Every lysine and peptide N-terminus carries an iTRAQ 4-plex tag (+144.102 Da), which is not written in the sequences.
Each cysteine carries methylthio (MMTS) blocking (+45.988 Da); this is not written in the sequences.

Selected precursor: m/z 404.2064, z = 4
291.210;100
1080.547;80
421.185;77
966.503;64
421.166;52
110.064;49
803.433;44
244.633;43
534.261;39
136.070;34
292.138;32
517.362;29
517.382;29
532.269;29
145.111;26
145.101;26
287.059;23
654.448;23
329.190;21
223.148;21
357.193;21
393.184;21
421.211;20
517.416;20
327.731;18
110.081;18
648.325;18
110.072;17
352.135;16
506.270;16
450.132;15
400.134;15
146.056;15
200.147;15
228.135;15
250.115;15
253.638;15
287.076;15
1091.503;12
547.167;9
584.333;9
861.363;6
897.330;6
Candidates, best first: {"M(ox)ELNYCHILK": "99%"}
Modified residues: oxidation on M1
Molecular formula: C65[13C]6H116N16[15N]2O18S3
Matched intensity: 50%
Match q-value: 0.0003
Observed mass: 1612.796 Da
Order taken from the database: M1-E2
Ions assigned: 291.210 [y1] | 1080.547 [y7] | 421.185 [b2] | 966.503 [y6] | 803.433 [y5] | 534.261 [b3] | 517.382 [y3] | 532.269 [y7-NH3^2] | 145.111 [tag ion] | 654.448 [y4] | 327.731 [y4^2] | 648.325 [b4] | 110.072 [imm. H] | 506.270 [a3] | 228.135 [int LN]

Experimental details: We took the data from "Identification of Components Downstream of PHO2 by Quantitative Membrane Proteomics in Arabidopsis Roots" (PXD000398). The sample was prepared from Arabidopsis thaliana. The sample: material: root; fraction: SCX fraction 48. Proteins were digested with trypsin. Recorded on TripleTOF 5600.